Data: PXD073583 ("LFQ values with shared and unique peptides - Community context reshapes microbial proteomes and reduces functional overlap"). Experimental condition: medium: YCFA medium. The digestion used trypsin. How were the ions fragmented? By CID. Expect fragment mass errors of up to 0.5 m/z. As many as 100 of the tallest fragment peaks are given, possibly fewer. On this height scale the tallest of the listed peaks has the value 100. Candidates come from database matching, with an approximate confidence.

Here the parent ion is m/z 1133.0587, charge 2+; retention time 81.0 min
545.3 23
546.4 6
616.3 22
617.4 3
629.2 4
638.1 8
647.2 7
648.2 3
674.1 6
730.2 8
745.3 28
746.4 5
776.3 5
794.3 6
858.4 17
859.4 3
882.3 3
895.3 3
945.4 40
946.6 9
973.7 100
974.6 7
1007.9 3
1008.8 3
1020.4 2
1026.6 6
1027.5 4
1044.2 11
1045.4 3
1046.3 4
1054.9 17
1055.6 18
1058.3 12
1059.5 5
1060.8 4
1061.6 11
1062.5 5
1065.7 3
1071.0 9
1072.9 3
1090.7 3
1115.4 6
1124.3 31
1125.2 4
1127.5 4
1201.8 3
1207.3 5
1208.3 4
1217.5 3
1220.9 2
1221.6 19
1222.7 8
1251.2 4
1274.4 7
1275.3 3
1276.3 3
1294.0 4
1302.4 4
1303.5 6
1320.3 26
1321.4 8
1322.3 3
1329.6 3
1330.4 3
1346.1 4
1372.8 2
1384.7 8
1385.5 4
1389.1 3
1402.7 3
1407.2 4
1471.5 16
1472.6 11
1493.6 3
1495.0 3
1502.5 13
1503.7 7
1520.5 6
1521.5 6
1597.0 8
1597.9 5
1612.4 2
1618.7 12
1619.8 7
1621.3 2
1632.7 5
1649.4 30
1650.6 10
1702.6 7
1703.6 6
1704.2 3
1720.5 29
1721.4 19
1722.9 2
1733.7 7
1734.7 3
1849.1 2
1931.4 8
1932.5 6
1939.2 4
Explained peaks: y5 545.3; y6 616.3; y7 745.3; y8 858.4; y9 945.4; y10 1058.3; y11 1221.6; y12 1384.7; y13 1471.5; y14 1618.7; y15 1733.7; y17²⁺ 973.7; y18²⁺ 1054.9; b6 647.2; b7 794.3; b9 1044.2; b10 1207.3; b11 1320.3; b13 1520.5; b14 1649.4; b15 1720.5; b6-H2O 629.2; b7-H2O 776.3; b11-H2O 1302.4; b13-H2O 1502.5; b15-H2O 1702.6; precursor-H2O²⁺ 1124.3; y5+i 546.4; y6+i 617.4; b6+i 648.2; y7+i 746.4; y8+i 859.4; y9+i 946.6; b9+i 1045.4; b10+i 1208.3; y11+i 1222.7; b11+i 1321.4; y12+i 1385.5; y13+i 1472.6; b13+i 1521.5; y14+i 1619.8; b14+i 1650.6; b15-H2O+i 1703.6; b15+i 1721.4; y15+i 1734.7
Best candidate: VGYPDDFSYYLSLEAPITSK
Reliability: 90%
Chemical formula: C106H153N21O34 | Calculated monoisotopic mass: 2264.0889 Da | Error: +6.2 ppm | Share of listed intensity explained: 71% | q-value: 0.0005 | From protein: Putative endopeptidase (SAMN02745229_03745, A0A1M6EM26) | Protein positions: 429-448 | Taxon: Butyrivibrio fibrisolvens | Neutral mass: 2264.103 Da